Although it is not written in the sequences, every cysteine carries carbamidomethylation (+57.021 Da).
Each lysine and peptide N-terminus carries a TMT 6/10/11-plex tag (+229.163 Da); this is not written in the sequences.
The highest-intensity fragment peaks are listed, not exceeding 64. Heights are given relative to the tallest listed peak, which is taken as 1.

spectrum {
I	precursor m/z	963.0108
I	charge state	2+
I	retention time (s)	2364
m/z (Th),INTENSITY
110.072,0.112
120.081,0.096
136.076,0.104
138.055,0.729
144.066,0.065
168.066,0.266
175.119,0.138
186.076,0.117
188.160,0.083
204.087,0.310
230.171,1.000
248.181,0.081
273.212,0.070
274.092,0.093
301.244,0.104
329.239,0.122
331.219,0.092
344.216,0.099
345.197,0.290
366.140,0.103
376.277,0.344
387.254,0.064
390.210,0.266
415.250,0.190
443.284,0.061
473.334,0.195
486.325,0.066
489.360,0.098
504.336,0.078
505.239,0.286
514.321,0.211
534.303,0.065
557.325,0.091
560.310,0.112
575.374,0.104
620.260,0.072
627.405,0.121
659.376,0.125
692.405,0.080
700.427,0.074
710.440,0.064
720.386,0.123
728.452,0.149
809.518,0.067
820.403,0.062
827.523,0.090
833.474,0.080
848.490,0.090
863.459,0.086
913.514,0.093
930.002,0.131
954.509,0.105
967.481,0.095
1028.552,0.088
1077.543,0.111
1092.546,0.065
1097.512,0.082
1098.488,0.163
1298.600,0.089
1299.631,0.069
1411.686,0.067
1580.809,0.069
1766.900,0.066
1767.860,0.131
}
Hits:
* VNNYIEDCIAQK - highly likely, 90%
Calculated mass: 1924.0130 Da | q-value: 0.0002 | Taxon: Homo sapiens | Measured neutral mass: 1924.007 Da
Annotated peaks:
| m/z | ion |
|---|---|
| 376.277 | y1+ |
| 504.336 | y2+ |
| 575.374 | y3+ |
| 848.490 | y5+ |
| 329.239 | b1+ |
| 443.284 | b2+ |
| 557.325 | b3+ |
| 720.386 | b4+ |
| 833.474 | b5+ |
| 1077.543 | b7+ |
| 486.325 | y2-H2O+ |
| 301.244 | a1+ |
| 954.509 | prec-NH3++ |
| 136.076 | imm. Y |
| 230.171 | whole tag |
Probably mixed in: NAVITVPAYFNDSQR (2+), giving y1+ 175.119, y3+ 390.210, b2+ 415.250, y4+ 505.239, b3+ 514.321, b4+ 627.405, b5+ 728.452, b6+ 827.523, y14+ 1580.809

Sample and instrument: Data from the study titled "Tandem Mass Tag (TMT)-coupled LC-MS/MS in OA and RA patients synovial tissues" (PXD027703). The specimen is from Homo sapiens. Experimental condition: run type: fraction series; material: synovial tissue; mixed groups: rheumatoid arthritis pools and osteoarthritis pools; extract: high pH reversed-phase peptide fraction. Enzyme used for proteolysis: trypsin. Measured on Q Exactive (HCD).